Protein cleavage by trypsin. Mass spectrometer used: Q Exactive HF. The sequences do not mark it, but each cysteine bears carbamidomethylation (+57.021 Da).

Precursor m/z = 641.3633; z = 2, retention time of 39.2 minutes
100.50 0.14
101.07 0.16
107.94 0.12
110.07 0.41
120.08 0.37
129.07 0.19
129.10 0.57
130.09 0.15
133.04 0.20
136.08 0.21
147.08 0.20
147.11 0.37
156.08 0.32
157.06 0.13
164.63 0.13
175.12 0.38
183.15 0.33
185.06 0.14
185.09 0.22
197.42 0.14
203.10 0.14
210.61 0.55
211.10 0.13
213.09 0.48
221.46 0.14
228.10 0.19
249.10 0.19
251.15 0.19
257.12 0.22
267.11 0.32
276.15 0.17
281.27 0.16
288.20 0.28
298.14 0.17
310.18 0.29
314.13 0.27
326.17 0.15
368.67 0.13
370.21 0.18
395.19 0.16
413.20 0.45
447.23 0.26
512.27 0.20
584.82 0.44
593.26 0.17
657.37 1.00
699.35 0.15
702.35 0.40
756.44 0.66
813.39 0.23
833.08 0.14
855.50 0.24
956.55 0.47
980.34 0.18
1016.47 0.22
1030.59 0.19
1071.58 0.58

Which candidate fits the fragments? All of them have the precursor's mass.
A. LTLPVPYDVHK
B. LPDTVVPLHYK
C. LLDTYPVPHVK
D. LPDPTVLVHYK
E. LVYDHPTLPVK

Pick B, LPDTVVPLHYK.

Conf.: 0.99
Fragment annotation: immonium H = 110.07; y1-H2O = 129.10; y1-NH3 = 130.09; immonium Y = 136.08; y1 = 147.11; a2 = 183.15; y2 = 310.18; internal PDT = 314.13; b3 = 326.17; y6-NH3++ = 370.21; internal PDTV = 413.20; y3 = 447.23; internal PDTVV = 512.27; y10++ = 584.82; y5 = 657.37; y6 = 756.44; y7 = 855.50; y8 = 956.55; y9 = 1071.58